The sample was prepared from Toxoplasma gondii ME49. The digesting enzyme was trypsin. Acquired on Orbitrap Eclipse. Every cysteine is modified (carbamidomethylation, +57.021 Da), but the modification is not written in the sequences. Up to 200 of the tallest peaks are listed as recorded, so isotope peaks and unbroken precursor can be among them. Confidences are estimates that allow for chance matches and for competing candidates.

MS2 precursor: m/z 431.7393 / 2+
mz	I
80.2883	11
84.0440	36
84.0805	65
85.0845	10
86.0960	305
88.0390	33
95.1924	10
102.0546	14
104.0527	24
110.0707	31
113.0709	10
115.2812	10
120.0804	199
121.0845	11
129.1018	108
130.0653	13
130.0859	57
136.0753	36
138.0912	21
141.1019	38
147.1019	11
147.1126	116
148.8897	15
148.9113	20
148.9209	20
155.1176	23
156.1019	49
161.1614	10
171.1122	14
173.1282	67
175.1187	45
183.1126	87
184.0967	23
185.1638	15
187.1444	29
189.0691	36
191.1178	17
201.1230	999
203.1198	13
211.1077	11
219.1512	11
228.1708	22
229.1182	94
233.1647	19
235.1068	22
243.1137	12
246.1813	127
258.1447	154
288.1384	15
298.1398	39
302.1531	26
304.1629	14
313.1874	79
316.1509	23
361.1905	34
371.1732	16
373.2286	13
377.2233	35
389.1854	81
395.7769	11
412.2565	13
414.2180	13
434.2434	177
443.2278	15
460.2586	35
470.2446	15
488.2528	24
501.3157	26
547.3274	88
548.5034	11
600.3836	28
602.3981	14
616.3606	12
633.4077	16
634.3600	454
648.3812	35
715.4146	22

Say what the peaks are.
147.1126 [y1 +K] | 246.1813 [y2 +V] | 377.2233 [y3 +M] | 434.2434 [y4 +G] | 547.3274 [y5 +L] | 634.3600 [y6 +S] | 229.1182 [b2 +DL] | 316.1509 [b3 +S] | 129.1018 [y1-H2O] | 130.0859 [y1-NH3] | 228.1708 [y2-H2O] | 211.1077 [b2-H2O] | 298.1398 [b3-H2O] | 88.0390 [a1] | 201.1230 [a2] | 171.1122 [int. LG] | 189.0691 [int. GM] | 258.1447 [int. SLG] | 288.1384 [int. GMV] | 302.1531 [int. LGM] | 389.1854 [int. SLGM] | 84.0805 [immonium K-NH3] | 86.0960 [immonium L/I] | 104.0527 [immonium M] | 85.0845 [immonium K-NH3 M+1]

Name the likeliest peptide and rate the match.
#1 DLSLGMVK: 0.99